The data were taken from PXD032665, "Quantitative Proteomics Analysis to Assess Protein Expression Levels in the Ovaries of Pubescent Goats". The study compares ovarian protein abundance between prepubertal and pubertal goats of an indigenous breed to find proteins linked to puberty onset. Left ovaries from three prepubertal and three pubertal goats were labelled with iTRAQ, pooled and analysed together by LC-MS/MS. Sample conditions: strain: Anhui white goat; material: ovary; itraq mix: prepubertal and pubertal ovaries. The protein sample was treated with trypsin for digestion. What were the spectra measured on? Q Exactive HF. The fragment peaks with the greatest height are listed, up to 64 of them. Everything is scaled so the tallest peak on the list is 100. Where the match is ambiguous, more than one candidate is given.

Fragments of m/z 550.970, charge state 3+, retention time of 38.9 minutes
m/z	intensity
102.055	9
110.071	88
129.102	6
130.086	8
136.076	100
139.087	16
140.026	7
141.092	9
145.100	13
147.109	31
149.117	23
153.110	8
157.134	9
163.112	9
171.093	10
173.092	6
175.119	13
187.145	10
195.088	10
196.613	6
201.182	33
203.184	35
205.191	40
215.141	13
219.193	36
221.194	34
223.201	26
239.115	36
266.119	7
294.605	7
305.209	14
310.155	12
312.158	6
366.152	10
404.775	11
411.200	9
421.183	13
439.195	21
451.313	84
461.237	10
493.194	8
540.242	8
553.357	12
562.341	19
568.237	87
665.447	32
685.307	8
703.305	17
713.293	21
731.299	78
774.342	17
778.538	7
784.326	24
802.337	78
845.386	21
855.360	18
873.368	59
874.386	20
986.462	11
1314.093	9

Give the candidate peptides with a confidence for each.
- HTAEEYAALLTK(itraq8) [99%]

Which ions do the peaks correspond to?
451.31: y1 +K(itraq8)
665.45: y3 +LT
778.54: y4 +L
239.12: b2 +HT
310.16: b3 +A
439.20: b4 +E
568.24: b5 +E
731.30: b6 +Y
366.15: b6²⁺
802.34: b7 +A
873.37: b8 +A
986.46: b9 +L
421.18: b4-H2O
713.29: b6-H2O
784.33: b7-H2O
855.36: b8-H2O
411.20: a4
540.24: a5
703.31: a6
774.34: a7
173.09: int TA
187.15: int LT-CO
215.14: int LT
493.19: int AEEY
102.06: E immonium
110.07: H immonium
136.08: Y immonium

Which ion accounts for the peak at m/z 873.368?
At m/z 873.368 the ion is b8, which denotes the first 8 residues (HTAEEYAA), charge 1+.